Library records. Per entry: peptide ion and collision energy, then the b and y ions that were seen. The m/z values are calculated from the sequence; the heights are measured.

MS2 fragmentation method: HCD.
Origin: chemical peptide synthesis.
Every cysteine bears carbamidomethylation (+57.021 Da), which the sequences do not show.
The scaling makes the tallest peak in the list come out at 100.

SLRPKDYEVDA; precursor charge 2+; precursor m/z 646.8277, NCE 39
201.1234 36 b_2
205.0819 43 y_2
304.1503 3 y_3
349.2032 13 b_6 2+
357.2245 93 b_3
430.7349 19 b_7 2+
454.2773 5 b_4
495.2562 28 b_8 2+
544.7904 12 b_9 2+
582.3722 27 b_5
602.3038 10 b_10 2+
697.3992 100 b_6
860.4625 17 b_7
989.5051 85 b_8
1088.5735 7 b_9
1092.5320 4 y_9

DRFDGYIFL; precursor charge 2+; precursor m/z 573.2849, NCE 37
132.1019 16 y_1
272.1353 5 b_2
279.1703 36 y_2
419.2037 4 b_3
534.2307 32 b_4
591.2521 26 b_5
754.3155 100 b_6
867.3995 36 b_7
1014.4680 5 b_8

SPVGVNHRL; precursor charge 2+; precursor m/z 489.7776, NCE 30
185.0921 32 b_2
284.1605 12 b_3
288.2030 4 y_2
319.6903 2 y_5 2+
341.1819 11 b_4
348.2010 13 y_6 2+
397.7352 17 y_7 2+
424.2303 6 b_8 2+
425.2619 7 y_3
440.2504 5 b_5
446.2616 53 y_8 2+
539.3049 27 y_4
554.2933 1 b_6
638.3733 13 y_5
695.3947 100 y_6
794.4631 44 y_7
891.5159 2 y_8

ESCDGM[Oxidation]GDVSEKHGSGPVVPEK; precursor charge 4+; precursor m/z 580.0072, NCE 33
147.1128 25 y_1
187.1077 6 y_3 2+
217.0819 5 b_2
276.1554 6 y_2
334.7025 9 y_6 2+
363.2133 3 y_7 2+
373.2082 100 y_3
377.1125 2 b_3
450.9052 4 y_13 3+
472.2766 18 y_4
483.9281 8 y_14 3+
492.1395 4 b_4
503.7694 11 y_10 2+
522.2704 3 y_15 3+
541.2775 9 y_16 3+
549.1609 4 b_5
567.8170 9 y_11 2+
590.2893 7 y_17 3+
609.2965 14 y_18 3+
632.3383 9 y_12 2+
647.6388 14 y_19 3+
668.3978 4 y_6
675.8542 41 y_13 2+
700.9824 11 y_20 3+
725.3884 21 y_14 2+
782.9019 8 y_15 2+
811.4127 30 y_16 2+
869.4727 13 y_9
884.9304 2 y_17 2+
913.4411 4 y_18 2+
970.9545 5 y_19 2+
1006.5316 8 y_10

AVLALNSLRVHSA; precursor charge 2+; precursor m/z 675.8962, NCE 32
171.1128 40 b_2
177.0870 8 y_2
284.1969 12 b_3
314.1459 12 y_3
355.2340 40 b_4
468.3181 8 b_5
469.7927 5 b_9 2+
498.7829 13 y_9 2+
569.3154 13 y_5
582.3610 8 b_6
587.8564 13 b_11 2+
631.3724 10 b_12 2+
640.3777 8 y_12 2+
682.3995 10 y_6
769.4315 25 y_7
883.4744 100 y_8
938.5782 16 b_9
996.5585 91 y_9
1037.6466 22 b_10

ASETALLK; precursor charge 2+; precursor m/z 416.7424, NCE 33
147.1128 73 y_1
159.0764 53 b_2
260.1969 83 y_2
288.1190 3 b_3
373.2809 41 y_3
389.1667 20 b_4
444.3181 35 y_4
545.3657 100 y_5
674.4083 73 y_6
761.4404 80 y_7

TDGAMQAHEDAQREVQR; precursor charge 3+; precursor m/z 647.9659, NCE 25
217.0819 27 b_2
274.1034 17 b_3
345.1405 23 b_4
443.7463 42 y_7 2+
476.1810 6 b_5
501.2598 8 y_8 2+
565.7811 15 y_9 2+
604.2396 6 b_6
634.3105 46 y_10 2+
669.8291 54 y_11 2+
675.2767 4 b_7
733.8584 77 y_12 2+
799.3786 100 y_13 2+
812.3356 6 b_8
834.8972 17 y_14 2+
863.4079 87 y_15 2+
920.9214 15 y_16 2+
1056.4052 17 b_10

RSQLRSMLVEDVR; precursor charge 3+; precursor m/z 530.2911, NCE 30
175.1190 4 y_1
274.1874 60 y_2
321.1957 1 b_5 2+
536.3082 1 b_9 2+
600.8295 3 b_10 2+
617.3253 1 y_5
658.3430 100 b_11 2+
707.8772 1 b_12 2+
716.8824 2 y_12 2+

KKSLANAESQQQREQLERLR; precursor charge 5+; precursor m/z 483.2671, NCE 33
129.1022 11 b_2 2+
175.1190 8 y_1
222.6557 6 y_3 2+
257.1972 2 b_2
288.2030 2 y_2
343.7190 2 y_5 2+
344.2292 1 b_3
357.2189 2 b_7 2+
407.7483 8 y_6 2+
409.9021 2 y_9 3+
452.5883 7 y_10 3+
457.3133 3 b_4
472.2696 2 y_7 2+
495.2744 10 y_11 3+
524.2852 100 y_12 3+
528.3504 9 b_5
567.2993 60 y_13 3+
590.9783 52 y_14 3+
614.3495 1 y_9 2+
628.9927 18 y_15 3+
642.3933 1 b_6
652.6717 2 y_16 3+
657.0081 2 b_17 3+
657.3441 1 b_12 2+
678.3787 2 y_10 2+
742.4080 1 y_11 2+
785.9241 3 y_12 2+
850.4454 1 y_13 2+

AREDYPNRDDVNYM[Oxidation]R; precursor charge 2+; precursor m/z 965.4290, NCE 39
175.1190 26 y_1
228.1455 8 b_2
357.1881 13 b_3
472.2150 100 b_4
559.2547 8 b_9 2+
616.7682 17 b_10 2+
635.2784 9 b_5
698.3290 15 y_5
732.3311 8 b_6
846.3741 16 b_7
1002.4752 4 b_8
1117.5021 9 b_9
1232.5291 6 b_10

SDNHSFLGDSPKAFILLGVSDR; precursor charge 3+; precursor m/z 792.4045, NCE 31
175.1190 51 y_1
203.0663 7 b_2
377.1779 9 y_3
454.1681 24 b_4
476.2463 11 y_4
530.7202 5 b_10 2+
533.2678 100 y_5
541.2001 20 b_5
643.2940 6 b_12 2+
646.3519 71 y_6
658.3903 18 y_12 2+
678.8126 26 b_13 2+
688.2686 14 b_6
701.9062 19 y_13 2+
752.3468 18 b_14 2+
759.4359 93 y_7
787.9305 14 y_15 2+
801.3526 22 b_7
808.8888 9 b_15 2+
844.4725 12 y_16 2+
858.3741 6 b_8
865.4308 6 b_16 2+
872.5200 52 y_8
918.0067 23 y_17 2+
921.9729 11 b_17 2+
950.4836 5 b_18 2+
961.5227 34 y_18 2+
973.4010 30 b_9
1019.5884 48 y_9
1030.0522 6 y_19 2+
1060.4330 38 b_10
1090.6255 53 y_10
1218.7205 6 y_11

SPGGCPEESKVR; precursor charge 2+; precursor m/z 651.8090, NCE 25
175.1190 7 y_1
185.0921 6 b_2
242.1135 4 b_3
299.1350 5 b_4
459.1656 51 b_5
489.3144 16 y_4
502.7451 14 y_8 2+
531.2559 6 y_9 2+
559.7666 79 y_10 2+
608.2930 59 y_11 2+
844.4523 100 y_7
1004.4830 13 y_8
1061.5044 14 y_9
1118.5259 29 y_10
1128.4990 7 b_11

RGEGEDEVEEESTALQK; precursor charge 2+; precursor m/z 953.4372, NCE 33
147.1128 53 y_1
275.1714 60 y_2
388.2554 66 y_3
459.2926 36 y_4
565.7335 40 b_10 2+
630.2548 70 b_11 2+
644.2634 56 b_6
647.3723 25 y_6
773.3060 39 b_7
872.3745 70 b_8
905.4575 23 y_8
1001.4171 59 b_9
1034.5000 22 y_9
1130.4596 53 b_10
1259.5022 45 b_11
1346.5343 29 b_12
1447.5819 28 b_13
1518.6190 64 b_14
1631.7031 100 b_15
1759.7617 24 b_16